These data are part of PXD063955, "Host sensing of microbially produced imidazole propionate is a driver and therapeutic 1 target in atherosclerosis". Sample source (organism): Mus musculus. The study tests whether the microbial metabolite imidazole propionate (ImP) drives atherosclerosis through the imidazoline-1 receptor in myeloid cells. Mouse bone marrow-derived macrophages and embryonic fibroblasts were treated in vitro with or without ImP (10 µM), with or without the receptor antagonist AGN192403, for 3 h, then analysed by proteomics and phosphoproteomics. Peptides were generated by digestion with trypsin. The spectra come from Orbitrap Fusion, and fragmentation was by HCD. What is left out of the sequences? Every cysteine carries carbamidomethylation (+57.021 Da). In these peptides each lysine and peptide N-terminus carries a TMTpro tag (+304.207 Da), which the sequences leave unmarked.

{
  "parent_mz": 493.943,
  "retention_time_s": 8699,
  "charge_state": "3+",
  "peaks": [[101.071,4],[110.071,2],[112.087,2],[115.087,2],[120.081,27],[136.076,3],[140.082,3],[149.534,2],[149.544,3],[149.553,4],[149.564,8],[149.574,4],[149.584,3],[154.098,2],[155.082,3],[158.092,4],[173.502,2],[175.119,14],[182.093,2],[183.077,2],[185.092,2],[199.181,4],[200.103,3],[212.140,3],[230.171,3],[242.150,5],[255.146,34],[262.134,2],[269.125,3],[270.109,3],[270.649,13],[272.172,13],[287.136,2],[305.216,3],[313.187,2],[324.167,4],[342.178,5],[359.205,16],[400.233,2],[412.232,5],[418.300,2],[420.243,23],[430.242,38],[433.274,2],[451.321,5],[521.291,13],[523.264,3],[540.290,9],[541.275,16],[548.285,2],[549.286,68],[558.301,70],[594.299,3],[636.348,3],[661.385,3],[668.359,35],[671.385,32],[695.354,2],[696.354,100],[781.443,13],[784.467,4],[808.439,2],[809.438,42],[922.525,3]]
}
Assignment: DEFLIQASPR
Match probability: 99%
Modifications: only the fixed ones; Protein match: Ras-related protein Rab-7a (Rab7a, P51150); Taxon: Mus musculus; Observed mass: 1478.807 Da; Residues whose order the peaks leave open: none
Fragment annotation: 101.071: imm. Q | 112.087: imm. R-NH3 | 120.081: imm. F | 158.092: y1-NH3 | 175.119: y1 | 185.092: int(SP) | 200.103: int(QA) | 242.150: int(IQ) | 255.146: y2-NH3 | 269.125: int(QAS-H2O) | 270.649: y5-H2O(2+) | 272.172: y2 | 287.136: int(QAS) | 305.216: whole tag | 313.187: int(IQA) | 342.178: y3-NH3 | 359.205: y3 | 412.232: y4-H2O | 420.243: b1 | 430.242: y4 | 521.291: a2 | 540.290: y5-H2O | 541.275: y5-NH3 | 549.286: b2 | 558.301: y5 | 668.359: a3 | 671.385: y6 | 696.354: b3 | 781.443: a4 | 784.467: y7 | 809.438: b4 | 922.525: b5